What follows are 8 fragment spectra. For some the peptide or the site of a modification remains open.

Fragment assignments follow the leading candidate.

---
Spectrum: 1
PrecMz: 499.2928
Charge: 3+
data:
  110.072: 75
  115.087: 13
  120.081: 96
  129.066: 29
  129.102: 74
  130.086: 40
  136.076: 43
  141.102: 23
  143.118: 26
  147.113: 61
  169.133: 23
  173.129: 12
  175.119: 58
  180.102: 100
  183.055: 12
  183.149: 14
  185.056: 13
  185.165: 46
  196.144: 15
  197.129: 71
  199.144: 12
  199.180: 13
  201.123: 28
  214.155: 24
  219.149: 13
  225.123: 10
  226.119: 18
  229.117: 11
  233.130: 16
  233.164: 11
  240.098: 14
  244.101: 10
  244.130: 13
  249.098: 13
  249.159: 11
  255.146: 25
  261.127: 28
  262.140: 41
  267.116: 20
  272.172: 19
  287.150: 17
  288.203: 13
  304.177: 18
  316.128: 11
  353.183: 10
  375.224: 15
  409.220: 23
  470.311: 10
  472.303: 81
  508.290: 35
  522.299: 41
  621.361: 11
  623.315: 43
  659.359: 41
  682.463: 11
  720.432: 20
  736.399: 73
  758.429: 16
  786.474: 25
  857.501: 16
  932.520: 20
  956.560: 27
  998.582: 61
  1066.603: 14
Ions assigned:
147.11	y1 +K
262.14	y2 +N[Deamidated]
375.22	y3 +I
522.30	y4 +F
621.36	y5 +V
720.43	y6 +V
956.56	y8 +HV
129.10	y1-18
130.09	y1-17
244.13	y2-18
225.12	b2-17
659.36	b6-18
758.43	b7-18
857.50	b8-18
214.16	a2
110.07	immonium H
120.08	immonium F
Ranking:
1. QIGIQHVVVFIN[Deamidated]K, probability 0.99
PTMs: deamidation on N12; Theoretical neutral mass: 1494.8558 Da; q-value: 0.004

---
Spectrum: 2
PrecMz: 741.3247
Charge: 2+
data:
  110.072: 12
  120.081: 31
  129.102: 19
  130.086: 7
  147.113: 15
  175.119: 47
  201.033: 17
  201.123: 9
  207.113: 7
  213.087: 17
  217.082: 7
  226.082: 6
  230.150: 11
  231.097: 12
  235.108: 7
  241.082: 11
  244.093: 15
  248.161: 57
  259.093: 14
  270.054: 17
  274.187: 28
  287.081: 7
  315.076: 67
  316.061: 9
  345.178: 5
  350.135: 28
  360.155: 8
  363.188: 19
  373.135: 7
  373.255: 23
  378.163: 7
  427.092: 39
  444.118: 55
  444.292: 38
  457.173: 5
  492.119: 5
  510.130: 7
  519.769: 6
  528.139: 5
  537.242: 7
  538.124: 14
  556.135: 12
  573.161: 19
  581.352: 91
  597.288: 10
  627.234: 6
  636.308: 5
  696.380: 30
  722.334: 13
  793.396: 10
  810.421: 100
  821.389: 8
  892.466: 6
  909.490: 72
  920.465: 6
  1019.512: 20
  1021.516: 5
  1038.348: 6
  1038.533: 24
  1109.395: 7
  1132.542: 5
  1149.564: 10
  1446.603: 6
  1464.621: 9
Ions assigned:
175.12	y1 +R
274.19	y2 +V
373.26	y3 +V
444.29	y4 +A
581.35	y5 +H
696.38	y6 +D
810.42	y7 +N
909.49	y8 +V
1038.53	y9 +E
519.77	y9(2+)
201.03	b2 +C[Pyro-carbamidomethyl]G
315.08	b3 +N
444.12	b4 +E
573.16	b5 +E
1109.40	b10
793.40	y7-17
892.47	y8-17
1149.56	y10-18
427.09	b4-17
556.14	b5-17
287.08	a3
226.08	internal-NE-18
231.10	internal-EE-28
241.08	internal-EE-18
244.09	internal-NE
259.09	internal-EE
373.14	internal-NEE
110.07	immonium H
Ranking:
1. C[Pyro-carbamidomethyl]GNEEVNDHAVVR, probability 0.75

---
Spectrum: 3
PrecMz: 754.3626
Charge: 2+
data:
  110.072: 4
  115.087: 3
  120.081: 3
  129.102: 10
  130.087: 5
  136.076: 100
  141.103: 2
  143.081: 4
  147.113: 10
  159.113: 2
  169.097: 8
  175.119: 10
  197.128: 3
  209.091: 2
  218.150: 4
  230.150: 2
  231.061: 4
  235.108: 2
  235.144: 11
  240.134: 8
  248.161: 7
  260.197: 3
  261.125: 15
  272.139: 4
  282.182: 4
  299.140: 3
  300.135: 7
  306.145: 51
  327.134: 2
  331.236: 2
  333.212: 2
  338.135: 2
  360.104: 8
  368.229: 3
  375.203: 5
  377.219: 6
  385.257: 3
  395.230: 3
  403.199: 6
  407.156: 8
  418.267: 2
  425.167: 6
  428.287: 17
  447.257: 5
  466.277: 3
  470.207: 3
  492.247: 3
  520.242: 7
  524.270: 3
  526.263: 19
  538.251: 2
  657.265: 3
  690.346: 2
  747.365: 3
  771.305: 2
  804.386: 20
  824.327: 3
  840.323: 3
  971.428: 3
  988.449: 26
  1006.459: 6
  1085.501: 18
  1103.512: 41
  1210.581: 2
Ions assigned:
147.11	y1 +K
333.21	y3 +SV
447.26	y4 +N
690.35	y6 +NE
747.37	y7 +G
804.39	y8 +G
1006.46	y9 +W[Oxidation]
1103.51	y10 +P
143.08	b2 +AA
306.15	b3 +Y
129.10	y1-18
130.09	y1-17
988.45	y9-18
1085.50	y10-18
115.09	a2
197.13	internal-VP
235.11	internal-AY
272.14	internal-PW[Oxidation]-28
300.14	internal-PW[Oxidation]
657.27	internal-PW[Oxidation]GGNE
136.08	immonium Y
Ranking:
1. AAYVPW[Oxidation]GGNENSVK, probability 0.75

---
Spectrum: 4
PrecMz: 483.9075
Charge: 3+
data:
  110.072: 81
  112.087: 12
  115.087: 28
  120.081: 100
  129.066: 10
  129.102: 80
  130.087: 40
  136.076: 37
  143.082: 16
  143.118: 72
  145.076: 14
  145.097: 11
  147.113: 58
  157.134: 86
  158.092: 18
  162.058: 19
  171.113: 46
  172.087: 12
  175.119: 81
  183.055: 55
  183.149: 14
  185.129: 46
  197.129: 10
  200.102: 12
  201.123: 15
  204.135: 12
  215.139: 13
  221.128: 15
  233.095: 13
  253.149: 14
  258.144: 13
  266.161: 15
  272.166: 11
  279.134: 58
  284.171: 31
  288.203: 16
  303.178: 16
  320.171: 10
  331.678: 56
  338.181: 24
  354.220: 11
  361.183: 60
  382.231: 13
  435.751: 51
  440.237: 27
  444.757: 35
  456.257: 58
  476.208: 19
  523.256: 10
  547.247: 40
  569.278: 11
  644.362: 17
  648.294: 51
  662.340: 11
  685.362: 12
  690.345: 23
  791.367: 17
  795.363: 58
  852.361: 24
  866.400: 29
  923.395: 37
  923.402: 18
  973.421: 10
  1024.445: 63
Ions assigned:
175.12	y1 +R
303.18	y3 +GA
440.24	y4 +H
569.28	y5 +E
852.36	y8 +D[Dehydrated]DA
923.40	y9 +A
1024.45	y10 +T
185.13	b2 +LA
158.09	y1-17
157.13	a2
200.10	internal-AAG
110.07	immonium H
112.09	immonium R-17
Ranking:
1. LAAGLTAD[Dehydrated]DAEHGAR, probability 0.45
2. LAAGLTADD[Dehydrated]AEHGAR, probability 0.45
The doubt is over which residue is modified.

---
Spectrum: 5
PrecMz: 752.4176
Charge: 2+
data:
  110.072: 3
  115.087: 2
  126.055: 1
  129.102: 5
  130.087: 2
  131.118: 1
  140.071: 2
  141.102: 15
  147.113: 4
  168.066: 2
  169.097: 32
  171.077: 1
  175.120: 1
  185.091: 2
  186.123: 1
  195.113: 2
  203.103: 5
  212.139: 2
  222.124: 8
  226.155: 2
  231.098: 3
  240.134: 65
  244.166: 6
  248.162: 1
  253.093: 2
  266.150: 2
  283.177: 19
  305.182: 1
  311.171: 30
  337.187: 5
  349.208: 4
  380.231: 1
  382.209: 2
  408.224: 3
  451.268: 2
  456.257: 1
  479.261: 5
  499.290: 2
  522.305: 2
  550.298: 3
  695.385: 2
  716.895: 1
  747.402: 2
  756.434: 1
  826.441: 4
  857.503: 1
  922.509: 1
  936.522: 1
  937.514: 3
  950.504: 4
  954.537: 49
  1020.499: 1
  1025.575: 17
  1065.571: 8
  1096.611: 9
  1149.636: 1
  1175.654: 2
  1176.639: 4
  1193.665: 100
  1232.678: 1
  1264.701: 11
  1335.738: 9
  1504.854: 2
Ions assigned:
147.11	y1 +K
244.17	y2 +P
499.29	y5 +PSA
756.43	y7 +TR
954.54	y9 +PT
1025.58	y10 +A
1096.61	y11 +A
1193.67	y12 +P
1264.70	y13 +A
1335.74	y14 +A
716.90	y15(2+) +P
169.10	b2 +AP
240.13	b3 +A
311.17	b4 +A
408.22	b5 +P
479.26	b6 +A
550.30	b7 +A
129.10	y1-18
130.09	y1-17
226.16	y2-18
936.52	y9-18
937.51	y9-17
1175.65	y12-18
1176.64	y12-17
222.12	b3-18
141.10	a2
212.14	a3
283.18	a4
380.23	a5
451.27	a6
522.31	a7
185.09	internal-PS
203.10	internal-TT
337.19	internal-PAAP
456.26	internal-PTTR
Ranking:
1. APAAPAAPTTRPSAPK, probability 0.99
PTMs: none; Theoretical neutral mass: 1502.8205 Da; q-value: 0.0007

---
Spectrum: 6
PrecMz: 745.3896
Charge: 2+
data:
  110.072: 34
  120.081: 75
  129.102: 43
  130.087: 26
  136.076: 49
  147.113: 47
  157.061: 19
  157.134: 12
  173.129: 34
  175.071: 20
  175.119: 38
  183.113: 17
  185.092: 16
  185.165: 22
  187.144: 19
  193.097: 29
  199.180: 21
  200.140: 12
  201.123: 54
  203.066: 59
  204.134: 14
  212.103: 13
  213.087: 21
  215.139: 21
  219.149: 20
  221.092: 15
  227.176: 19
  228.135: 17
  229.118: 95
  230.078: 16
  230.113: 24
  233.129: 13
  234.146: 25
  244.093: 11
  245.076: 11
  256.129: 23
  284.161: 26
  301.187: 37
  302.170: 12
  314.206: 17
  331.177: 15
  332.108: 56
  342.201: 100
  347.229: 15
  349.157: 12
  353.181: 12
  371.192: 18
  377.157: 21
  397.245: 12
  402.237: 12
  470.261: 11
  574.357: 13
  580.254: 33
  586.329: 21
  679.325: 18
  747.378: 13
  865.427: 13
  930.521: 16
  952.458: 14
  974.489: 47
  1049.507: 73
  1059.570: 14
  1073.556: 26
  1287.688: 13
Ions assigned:
147.11	y1 +K
580.25	y4 +C[Carbamidomethyl]AW[Oxidation]
679.33	y5 +V
865.43	y7 +SV
952.46	y8 +S
1049.51	y9 +P
229.12	b2 +ID
342.20	b3 +L
129.10	y1-18
130.09	y1-17
331.18	y2-18
201.12	a2
314.21	a3
284.16	internal-VPS
371.19	internal-VPSS
397.25	internal-LVPS
470.26	internal-PSSVV
Ranking:
1. IDLVPSSVVC[Carbamidomethyl]AW[Oxidation]K, probability 0.75

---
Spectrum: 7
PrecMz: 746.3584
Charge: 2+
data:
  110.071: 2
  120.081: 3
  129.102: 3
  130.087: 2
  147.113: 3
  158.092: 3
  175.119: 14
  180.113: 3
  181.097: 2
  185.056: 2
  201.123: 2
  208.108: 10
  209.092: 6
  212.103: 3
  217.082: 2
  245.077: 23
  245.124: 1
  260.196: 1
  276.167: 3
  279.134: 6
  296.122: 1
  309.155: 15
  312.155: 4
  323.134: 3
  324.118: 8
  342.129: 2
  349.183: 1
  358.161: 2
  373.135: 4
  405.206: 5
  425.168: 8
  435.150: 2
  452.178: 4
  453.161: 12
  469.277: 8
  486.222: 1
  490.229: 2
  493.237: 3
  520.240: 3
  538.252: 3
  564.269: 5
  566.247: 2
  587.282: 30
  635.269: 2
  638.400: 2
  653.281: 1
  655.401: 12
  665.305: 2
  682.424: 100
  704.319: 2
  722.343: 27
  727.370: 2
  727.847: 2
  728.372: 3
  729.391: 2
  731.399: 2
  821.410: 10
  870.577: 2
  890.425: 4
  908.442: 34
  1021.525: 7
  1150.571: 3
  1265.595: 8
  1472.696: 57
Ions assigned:
175.12	y1 +R
349.18	y3 +SS
493.24	y5 +SG
564.27	y6 +A
722.34	y8 +GT
821.41	y9 +V
908.44	y10 +S
1021.53	y11 +I
1150.57	y12 +E
1265.60	y13 +D
158.09	y1-17
245.12	y2-17
890.43	y10-18
208.11	b2-18
209.09	b2-17
323.13	b3-18
324.12	b3-17
452.18	b4-18
453.16	b4-17
566.25	b5-17
653.28	b6-17
342.13	internal-PDE
358.16	internal-DEI
Ranking:
1. QPDEISVGTASGSSR with an M+1 precursor, probability 0.99
PTMs: none; Theoretical neutral mass: 1489.7009 Da; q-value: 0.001

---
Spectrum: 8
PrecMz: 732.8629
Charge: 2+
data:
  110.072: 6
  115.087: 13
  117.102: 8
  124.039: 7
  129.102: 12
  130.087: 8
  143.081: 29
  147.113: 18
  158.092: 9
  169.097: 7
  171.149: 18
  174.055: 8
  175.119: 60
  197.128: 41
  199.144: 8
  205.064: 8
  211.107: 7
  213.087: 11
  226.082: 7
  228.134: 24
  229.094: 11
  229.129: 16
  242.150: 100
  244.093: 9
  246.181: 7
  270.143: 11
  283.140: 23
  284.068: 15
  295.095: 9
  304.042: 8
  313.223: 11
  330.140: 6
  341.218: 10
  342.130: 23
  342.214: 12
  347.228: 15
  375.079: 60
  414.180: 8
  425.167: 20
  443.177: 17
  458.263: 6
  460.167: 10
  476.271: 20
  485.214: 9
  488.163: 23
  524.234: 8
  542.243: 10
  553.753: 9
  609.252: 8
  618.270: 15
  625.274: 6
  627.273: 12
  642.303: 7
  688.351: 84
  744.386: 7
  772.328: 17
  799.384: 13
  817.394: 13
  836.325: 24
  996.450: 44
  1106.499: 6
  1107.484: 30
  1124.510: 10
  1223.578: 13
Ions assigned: no ion series assigned
Ranking: no confident match

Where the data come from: Species listed for the study: Spodoptera frugiperda and Trichoplusia ni. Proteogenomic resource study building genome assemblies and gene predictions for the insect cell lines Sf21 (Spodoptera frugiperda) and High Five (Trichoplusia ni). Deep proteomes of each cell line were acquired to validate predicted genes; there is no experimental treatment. The digesting enzyme was trypsin. Fragment peaks have been charge-reduced to 1+ wherever their charge could be determined.